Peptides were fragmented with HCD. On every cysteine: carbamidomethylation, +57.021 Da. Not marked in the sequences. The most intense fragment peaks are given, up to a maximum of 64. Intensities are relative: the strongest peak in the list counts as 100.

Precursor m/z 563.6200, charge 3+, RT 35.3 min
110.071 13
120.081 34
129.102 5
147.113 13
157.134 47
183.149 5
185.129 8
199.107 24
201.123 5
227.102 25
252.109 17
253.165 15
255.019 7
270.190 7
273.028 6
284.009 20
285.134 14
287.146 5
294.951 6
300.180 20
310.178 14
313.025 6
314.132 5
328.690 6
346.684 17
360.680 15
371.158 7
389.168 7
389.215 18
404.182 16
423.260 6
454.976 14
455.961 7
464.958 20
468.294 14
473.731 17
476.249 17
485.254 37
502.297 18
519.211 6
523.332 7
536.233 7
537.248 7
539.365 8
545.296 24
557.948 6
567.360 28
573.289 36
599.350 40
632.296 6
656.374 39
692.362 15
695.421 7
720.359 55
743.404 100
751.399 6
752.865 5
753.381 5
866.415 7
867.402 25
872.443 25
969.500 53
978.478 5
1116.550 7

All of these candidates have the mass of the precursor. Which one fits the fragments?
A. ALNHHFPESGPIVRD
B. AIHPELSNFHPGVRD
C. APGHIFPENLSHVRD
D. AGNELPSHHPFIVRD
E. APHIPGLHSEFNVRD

Pick A, ALNHHFPESGPIVRD.

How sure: 99%
Ion assignments: 110.071 H immonium, 120.081 F immonium, 157.134 a2, 185.129 b2, 199.107 int PE-CO, 227.102 int PE, 252.109 int NH, 285.134 int HF, 287.146 b5^2+, 300.180 y5^2+, 314.132 int PES, 328.690 y6^2+, 360.680 b6^2+, 371.158 int PESG, 389.168 int NHH, 389.215 y3, 473.731 b8^2+, 476.249 y9-H2O^2+, 485.254 y9^2+, 502.297 y4, 536.233 int NHHF, 537.248 b10-NH3^2+, 545.296 a5, 557.948 prec-NH3^3+, 573.289 b5, 599.350 y5, 656.374 y6, 692.362 a6, 720.359 b6, 743.404 y7, 752.865 y13^2+, 872.443 y8, 969.500 y9, 1116.550 y10